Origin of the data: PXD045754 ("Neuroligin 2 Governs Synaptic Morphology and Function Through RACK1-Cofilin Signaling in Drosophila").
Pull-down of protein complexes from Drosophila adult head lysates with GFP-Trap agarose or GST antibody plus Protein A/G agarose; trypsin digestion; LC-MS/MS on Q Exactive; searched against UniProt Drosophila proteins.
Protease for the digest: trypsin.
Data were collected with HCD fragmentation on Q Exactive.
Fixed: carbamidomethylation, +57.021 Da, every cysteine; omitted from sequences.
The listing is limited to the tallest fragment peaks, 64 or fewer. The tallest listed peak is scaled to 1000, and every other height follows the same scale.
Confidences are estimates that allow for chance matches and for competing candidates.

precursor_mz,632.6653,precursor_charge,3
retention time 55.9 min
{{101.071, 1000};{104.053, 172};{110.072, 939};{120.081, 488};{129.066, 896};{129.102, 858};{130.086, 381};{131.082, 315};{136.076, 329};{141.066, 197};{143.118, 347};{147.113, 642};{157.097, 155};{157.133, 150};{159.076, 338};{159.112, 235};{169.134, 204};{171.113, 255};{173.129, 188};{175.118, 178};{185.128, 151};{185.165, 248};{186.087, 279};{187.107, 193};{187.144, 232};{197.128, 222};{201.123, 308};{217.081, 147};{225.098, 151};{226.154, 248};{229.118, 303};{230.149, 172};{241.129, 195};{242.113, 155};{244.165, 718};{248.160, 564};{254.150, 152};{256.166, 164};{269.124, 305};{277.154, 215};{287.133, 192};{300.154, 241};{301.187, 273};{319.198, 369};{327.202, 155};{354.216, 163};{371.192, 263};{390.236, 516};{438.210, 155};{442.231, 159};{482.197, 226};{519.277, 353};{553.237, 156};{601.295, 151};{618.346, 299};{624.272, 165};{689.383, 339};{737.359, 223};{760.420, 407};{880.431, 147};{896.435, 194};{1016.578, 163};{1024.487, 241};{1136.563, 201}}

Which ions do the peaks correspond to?
a2+ at 101.071, imm(H) at 110.072, b2+ at 129.066, y1-H2O+ at 129.102, y1-NH3+ at 130.086, int(GT-CO) at 131.082, int(GT-H2O) at 141.066, int(AV-CO) at 143.118, y1+ at 147.113, int(AI-CO) at 157.133, int(GT) at 159.076, int(AV) at 171.113, int(AI) at 185.128, b3+ at 186.087, y4-NH3++ at 187.107, int(ID-CO) at 201.123, int(SH) at 225.098, int(ID) at 229.118, y2-H2O+ at 230.149, y2+ at 248.160, int(AAI) at 256.166, b4-H2O+ at 269.124, b4+ at 287.133, int(IDA) at 300.154, y3-H2O+ at 301.187, y3+ at 319.198, int(AAAI) at 327.202, int(AAVE) at 371.192, y4+ at 390.236, y5+ at 519.277, y6+ at 618.346, y7+ at 689.383, y8+ at 760.420, b13+ at 1136.563

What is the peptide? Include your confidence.
GAGTIDASHAAAIAAVEAATK
Confidence: 99%
Also possible: n/a

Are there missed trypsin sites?
The peptide contains none.